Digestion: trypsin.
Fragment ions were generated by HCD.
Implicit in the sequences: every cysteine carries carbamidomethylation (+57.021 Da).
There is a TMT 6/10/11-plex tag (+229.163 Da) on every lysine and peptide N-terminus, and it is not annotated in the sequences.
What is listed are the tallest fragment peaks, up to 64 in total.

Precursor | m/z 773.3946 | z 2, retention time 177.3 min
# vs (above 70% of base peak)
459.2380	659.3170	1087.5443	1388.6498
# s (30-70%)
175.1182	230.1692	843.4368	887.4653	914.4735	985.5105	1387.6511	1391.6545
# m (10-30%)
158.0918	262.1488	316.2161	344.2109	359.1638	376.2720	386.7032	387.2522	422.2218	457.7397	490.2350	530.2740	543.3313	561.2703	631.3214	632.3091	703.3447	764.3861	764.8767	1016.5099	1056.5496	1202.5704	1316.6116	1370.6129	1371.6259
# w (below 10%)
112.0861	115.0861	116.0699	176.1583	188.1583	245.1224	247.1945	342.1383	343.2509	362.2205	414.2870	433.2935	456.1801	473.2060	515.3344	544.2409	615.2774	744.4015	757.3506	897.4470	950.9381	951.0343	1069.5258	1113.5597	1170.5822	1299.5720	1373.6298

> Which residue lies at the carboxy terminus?
R = arginine.

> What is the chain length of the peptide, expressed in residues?
A total of 14 residues.

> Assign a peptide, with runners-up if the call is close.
{"NDAELAAAAGGNSR": "confident"}

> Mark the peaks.
1087.54  y(12)+
459.24  b(2)+
659.32  b(4)+
230.17  cleaved tag
843.44  b(6)+
914.47  b(7)+
887.47  y(10)+
985.51  b(8)+
175.12  y(1)+
344.21  b(1)+
530.27  b(3)+
1202.57  y(13)+
764.88  parent-NH3++
764.39  parent-H2O++
703.34  y(8)+
631.32  a(4)+
632.31  y(7)+
158.09  y(1)-NH3+
1056.55  b(9)+
1016.51  y(11)+
561.27  y(6)+
490.24  y(5)+
316.22  a(1)+
262.15  y(2)+
359.16  y(3)-NH3+
473.21  y(5)-NH3+
112.09  imm R-NH3
245.12  y(2)-NH3+
544.24  y(6)-NH3+
1113.56  b(10)+
1170.58  b(11)+
615.28  y(7)-NH3+
897.45  b(7)-NH3+
1069.53  y(12)-H2O+
757.35  y(9)-NH3+

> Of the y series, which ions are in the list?
y1, y2, y5, y6, y7, y8, y10, y11, y12 and y13.

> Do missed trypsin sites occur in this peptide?
Missed cleavages: none.

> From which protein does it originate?
Trichohyalin-plectin-homology domain-containing protein (CHLRE_14g629200v5, A8IUX7), residues 105 to 118.

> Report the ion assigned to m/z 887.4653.
The ion observed at m/z 887.4653 is y(10)+. It represents the last 10 residues (LAAAAGGNSR), charge 1+.